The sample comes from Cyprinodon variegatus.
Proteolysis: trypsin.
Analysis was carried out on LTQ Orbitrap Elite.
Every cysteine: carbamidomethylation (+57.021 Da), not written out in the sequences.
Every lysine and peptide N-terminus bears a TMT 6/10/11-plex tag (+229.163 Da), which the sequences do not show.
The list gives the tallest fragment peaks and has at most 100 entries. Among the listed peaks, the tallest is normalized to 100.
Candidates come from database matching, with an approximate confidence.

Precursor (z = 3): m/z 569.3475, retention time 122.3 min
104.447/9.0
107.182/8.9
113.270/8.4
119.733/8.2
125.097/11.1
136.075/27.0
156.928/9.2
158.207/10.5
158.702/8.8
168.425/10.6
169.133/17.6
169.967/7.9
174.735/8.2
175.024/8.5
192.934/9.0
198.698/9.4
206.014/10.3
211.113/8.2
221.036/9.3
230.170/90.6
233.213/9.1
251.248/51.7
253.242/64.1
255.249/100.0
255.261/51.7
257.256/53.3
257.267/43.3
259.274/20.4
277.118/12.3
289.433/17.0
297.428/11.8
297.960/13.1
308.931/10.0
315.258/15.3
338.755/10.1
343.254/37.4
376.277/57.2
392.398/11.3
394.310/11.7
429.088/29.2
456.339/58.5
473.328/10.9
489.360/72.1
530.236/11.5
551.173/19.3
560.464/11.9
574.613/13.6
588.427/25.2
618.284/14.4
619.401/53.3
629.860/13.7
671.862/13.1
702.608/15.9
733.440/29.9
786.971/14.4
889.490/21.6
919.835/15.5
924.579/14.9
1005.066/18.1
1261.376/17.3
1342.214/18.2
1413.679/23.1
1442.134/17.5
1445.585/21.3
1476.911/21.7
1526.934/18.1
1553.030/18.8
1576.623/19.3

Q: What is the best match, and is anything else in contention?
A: {"LLYNSSNPVLK": "99%"}

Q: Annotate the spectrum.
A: {"136.075": "immonium Y", "230.170": "whole tag", "315.258": "a1", "343.254": "b1", "376.277": "y1", "456.339": "b2", "489.360": "y2", "588.427": "y3", "619.401": "b3", "733.440": "b4", "889.490": "b6-H2O"}